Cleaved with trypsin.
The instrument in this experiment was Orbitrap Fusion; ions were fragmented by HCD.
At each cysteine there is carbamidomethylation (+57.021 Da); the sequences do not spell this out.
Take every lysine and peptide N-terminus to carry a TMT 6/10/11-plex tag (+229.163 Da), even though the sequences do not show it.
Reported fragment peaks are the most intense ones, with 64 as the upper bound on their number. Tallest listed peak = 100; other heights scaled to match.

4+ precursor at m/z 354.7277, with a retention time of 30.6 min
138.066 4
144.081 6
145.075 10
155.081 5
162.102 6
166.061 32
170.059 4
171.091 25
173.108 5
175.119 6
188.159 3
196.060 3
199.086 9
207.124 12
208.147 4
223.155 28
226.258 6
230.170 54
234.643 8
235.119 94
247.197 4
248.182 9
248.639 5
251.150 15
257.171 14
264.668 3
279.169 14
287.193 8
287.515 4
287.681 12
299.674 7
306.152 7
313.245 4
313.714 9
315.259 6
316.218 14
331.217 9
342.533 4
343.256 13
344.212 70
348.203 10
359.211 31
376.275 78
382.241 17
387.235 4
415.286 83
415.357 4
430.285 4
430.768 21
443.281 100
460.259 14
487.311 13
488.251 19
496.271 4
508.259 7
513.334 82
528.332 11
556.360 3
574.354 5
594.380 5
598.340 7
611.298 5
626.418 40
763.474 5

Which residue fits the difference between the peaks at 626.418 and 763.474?
The spacing of 137.056 matches histidine (H), whose residue mass is 137.059.

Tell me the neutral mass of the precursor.
1414.882 Da, found by subtracting 1.00728 from the m/z and multiplying the difference by 4.

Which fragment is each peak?
376.28: y1 +K
513.33: y2 +H
257.17: y2 2+
626.42: y3 +I
313.71: y3 2+
763.47: y4 +H
382.24: y4 2+
430.77: y5 2+ +P
287.52: y5 3+
487.31: y6 2+ +I
287.19: b1 +G
344.21: b2 +G
443.28: b3 +V
556.36: b4 +I
528.33: y7-NH3 2+
316.22: a2
415.29: a3
207.12: int(PH-CO)
223.16: int(HI-CO)
235.12: int(PH)
251.15: int(HI)
348.20: int(IPH)
230.17: intact tag

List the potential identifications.
1) GGVIPHIHK [secure]

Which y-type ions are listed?
y1, y2, y3, y4, y5 and y6.